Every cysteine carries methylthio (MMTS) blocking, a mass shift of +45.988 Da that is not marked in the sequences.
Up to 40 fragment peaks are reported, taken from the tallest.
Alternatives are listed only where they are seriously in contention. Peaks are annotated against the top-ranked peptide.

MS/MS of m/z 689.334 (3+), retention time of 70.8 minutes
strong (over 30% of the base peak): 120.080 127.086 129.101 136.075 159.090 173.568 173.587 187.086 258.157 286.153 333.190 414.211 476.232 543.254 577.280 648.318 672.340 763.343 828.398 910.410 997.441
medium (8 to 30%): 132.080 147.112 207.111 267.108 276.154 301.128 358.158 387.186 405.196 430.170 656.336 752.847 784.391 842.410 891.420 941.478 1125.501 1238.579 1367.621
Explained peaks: 763.34 y7 | 120.08 Imm-F | 286.15 b2 | 648.32 y6 | 997.44 y9 | 258.16 a2 | 159.09 Imm-W | 543.25 int(LYHE) | 577.28 y5 | 136.08 Imm-Y | 910.41 y8 | 129.10 y1-H2O | 414.21 int(LYH) | 476.23 y4 | 828.40 b6 | 276.15 y2 | 941.48 b7 | 147.11 y1 | 752.85 y13++ | 301.13 int(YH) | 430.17 int(YHE) | 1238.58 y11 | 267.11 int(HE) | 387.19 y3-H2O | 1125.50 y10 | 1367.62 y12 | 405.20 y3
Peptide call: VWLYHELQSFDATAEEK (confidence 99%)
Mods: none
Calculated mass: 2064.9793 Da
Intensity explained: 73%
Cleavages seen: 14 of 16
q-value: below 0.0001
Neutral mass: 2064.980 Da
Order not shown by the fragments: V1-W2, L3-Y4

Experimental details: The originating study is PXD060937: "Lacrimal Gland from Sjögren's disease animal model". The material is from Mus musculus. Conditions of this sample: material: lacrimal gland; strain: BALB/c; health: healthy control; time: 38 weeks of age; extract: urea lysate, S-Trap tryptic digest. Digestion protease: trypsin. Tandem mass spectra were obtained on Orbitrap Fusion ETD by means of HCD fragmentation.